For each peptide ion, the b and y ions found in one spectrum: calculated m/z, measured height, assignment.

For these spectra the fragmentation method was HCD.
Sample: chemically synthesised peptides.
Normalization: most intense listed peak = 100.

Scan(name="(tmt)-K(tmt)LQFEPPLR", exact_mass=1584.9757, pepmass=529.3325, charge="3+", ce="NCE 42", mz=[175.119,241.658,288.203,294.218,350.760,385.256,414.789,482.309,488.323,552.845,587.428,601.371,611.351,700.512,706.439,758.420,828.571,886.478,999.562,1104.682], intensity=[68,1,3,18,14,7,64,100,35,58,7,17,3,3,4,7,3,5,9,2], ann=["y1","y4++","y2","b1++","b2++","y3","b3++","y4","b4++","b5++","b1","b6++","y5","b2","b8++","y6","b3","y7","y8","b5"])

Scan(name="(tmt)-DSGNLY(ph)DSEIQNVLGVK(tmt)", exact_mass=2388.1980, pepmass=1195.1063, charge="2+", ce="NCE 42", mz=[345.197,376.276,432.229,475.344,489.251,532.366,603.294,645.450,716.378,744.518,858.561,959.407,986.620,1074.434,1161.466,1290.509], intensity=[59,100,19,21,14,57,53,35,30,8,6,6,3,17,4,9], ann=["b1","y1","b2","y2","b3","y3","b4","y4","b5","y5","y6","b6","y7","b7","b8","b9"])

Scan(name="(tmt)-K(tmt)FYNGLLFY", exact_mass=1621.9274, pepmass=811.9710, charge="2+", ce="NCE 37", mz=[182.081,329.150,506.305,534.816,587.428,591.358,647.900,721.434,734.497,897.560,1011.603,1068.624,1181.708,1294.792], intensity=[3,8,24,100,8,82,30,3,3,3,6,13,10,3], ann=["y1","y2","b4++","b5++","b1","b6++","b7++","b8++","b2","b3","b4","b5","b6","b7"])

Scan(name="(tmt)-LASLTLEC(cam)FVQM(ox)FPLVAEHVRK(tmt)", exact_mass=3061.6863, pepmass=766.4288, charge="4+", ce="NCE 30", mz=[343.254,376.276,384.756,414.291,426.601,449.277,475.624,484.796,501.323,524.636,534.330,567.322,590.872,600.345,614.407,639.398,649.368,702.711,712.932,715.455,768.504,786.450,828.539,850.479,897.547,900.014,957.582,968.584,973.548,1053.563,1067.652,1117.612,1264.681,1277.789,1363.749,1424.858,1491.808], intensity=[2,5,3,3,4,2,2,7,3,1,5,5,5,4,11,100,2,2,65,34,2,54,23,66,1,36,43,5,13,10,2,27,17,5,13,1,2], ann=["b1","y1","y4++","b2","y9+++","y5++","y10+++","y6++","b3","y11+++","y7++","y12+++","y8++","y13+++","b4","y9++","y14+++","y15+++","y10++","b5","y4","y11++","b6","y12++","y5","y13++","b7","y6","y14++","y15++","y7","b8","b9","y9","b10","y10","b11"])

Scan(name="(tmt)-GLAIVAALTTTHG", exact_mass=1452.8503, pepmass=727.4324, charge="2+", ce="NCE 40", mz=[213.098,287.192,314.146,400.276,415.194,471.313,516.241,584.397,629.325,683.465,754.502,825.540,938.624,1039.671], intensity=[100,12,25,22,8,65,5,98,2,83,82,92,21,4], ann=["y2","b1","y3","b2","y4","b3","y5","b4","y6","b5","b6","b7","b8","b9"])

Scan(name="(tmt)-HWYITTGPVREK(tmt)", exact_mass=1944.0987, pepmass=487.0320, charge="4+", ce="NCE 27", mz=[277.158,358.690,367.229,372.891,415.232,429.274,457.785,465.755,505.318,508.309,553.308,558.832,615.374,696.906,716.372,829.456], intensity=[15,29,28,1,8,6,20,3,1,37,22,100,54,11,15,2], ann=["b2++","b3++","b1","y8+++","b4++","y5++","y6++","b5++","y2","y7++","b2","y8++","y9++","y10++","b3","b4"])

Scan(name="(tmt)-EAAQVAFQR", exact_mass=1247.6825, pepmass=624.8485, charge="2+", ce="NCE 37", mz=[175.119,303.178,359.213,430.250,450.246,501.287,521.283,620.352,629.346,728.414,748.410,799.451,819.447,890.484,946.520,1074.578], intensity=[37,5,25,20,6,27,10,9,100,51,10,59,18,43,14,13], ann=["y1","y2","b1","b2","y3","b3","y4","y5","b4","b5","y6","b6","y7","y8","b7","b8"])

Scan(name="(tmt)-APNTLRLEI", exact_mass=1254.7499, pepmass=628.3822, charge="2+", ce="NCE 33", mz=[132.102,261.145,301.207,374.229,398.260,441.772,478.282,498.314,512.303,530.330,562.835,613.351,643.414,726.435,744.461,858.504,955.557,1124.662], intensity=[2,2,100,2,1,37,4,8,9,4,52,23,4,10,3,2,64,1], ann=["y1","y2","b1","y3","b2","b6++","y8++","b7++","b3","y4","b8++","b4","y5","b5","y6","y7","y8","b8"])

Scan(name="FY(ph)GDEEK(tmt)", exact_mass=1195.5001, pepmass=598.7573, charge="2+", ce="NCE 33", mz=[376.276,391.105,448.127,505.318,525.223,563.154,634.361,692.196,749.388,806.409,821.239,1049.439], intensity=[43,76,14,37,2,17,35,4,18,100,2,19], ann=["y1","b2","b3","y2","y6++","b4","y3","b5","y4","y5","b6","y6"])

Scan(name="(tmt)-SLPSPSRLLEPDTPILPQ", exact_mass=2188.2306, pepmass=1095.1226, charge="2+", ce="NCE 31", mz=[147.076,244.129,317.202,357.213,430.286,567.350,614.371,655.388,668.398,761.427,811.951,860.478,880.477,917.020,973.562,1009.520,1022.088,1180.725,1309.768,1521.847,1622.895,1759.959,1833.032,1946.116], intensity=[4,49,4,8,10,4,2,5,3,29,9,6,3,51,100,1,3,1,9,7,3,3,3,8], ann=["y1","y2","b1","y3","b2","y5","b4","b10++","y6","b12++","b13++","b14++","y8","b15++","b16++","y9","b17++","b9","b10","b12","b13","y16","b15","b16"])

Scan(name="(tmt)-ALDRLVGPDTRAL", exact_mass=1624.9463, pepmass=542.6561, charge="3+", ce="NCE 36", mz=[132.102,203.139,301.207,336.687,343.213,359.240,365.198,399.755,414.291,449.290,460.288,477.800,526.327,529.318,549.325,575.315,583.840,634.364,663.380,672.367,729.389,828.457,941.541], intensity=[3,3,3,4,12,1,2,2,4,4,66,6,2,13,13,3,100,4,2,6,16,6,3], ann=["y1","y2","b1","y6++","b4++","y3","y7++","b5++","b2","b6++","y4","b7++","b8++","b3","y10++","y5","b9++","b10++","y12++","y6","y7","y8","y9"])

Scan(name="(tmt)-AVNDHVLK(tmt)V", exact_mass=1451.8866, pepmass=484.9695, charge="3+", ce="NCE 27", mz=[301.207,383.706,400.276,412.781,433.240,475.344,489.782,514.319,588.428,629.346,687.497,766.405], intensity=[1,100,2,7,43,36,10,3,74,35,20,6], ann=["b1","b5++","b2","y5++","b6++","y2","b7++","b3","y3","b4","y4","b5"])

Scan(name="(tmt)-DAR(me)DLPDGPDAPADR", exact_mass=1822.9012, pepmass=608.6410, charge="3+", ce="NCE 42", mz=[175.119,229.622,290.146,293.679,345.197,351.193,361.183,371.180,407.735,416.234,456.261,458.236,505.731,513.775,529.273,542.285,590.812,644.300,648.325,683.844,701.378,740.363,741.353,798.374,814.462,825.402,913.401,1010.454,1026.542,1083.563,1123.538,1295.643], intensity=[94,2,5,7,30,84,4,4,10,9,5,33,4,89,100,16,2,10,54,10,6,10,9,42,2,2,8,9,2,1,3,1], ann=["y1","y4++","y2","b3++","b1","b4++","y3","y7++","b5++","b2","b6++","y4","y10++","b7++","y5","b8++","b9++","y6","b10++","b11++","b4","y14++","y7","y8","b5","b14++","y9","y10","b7","b8","y11","b10"])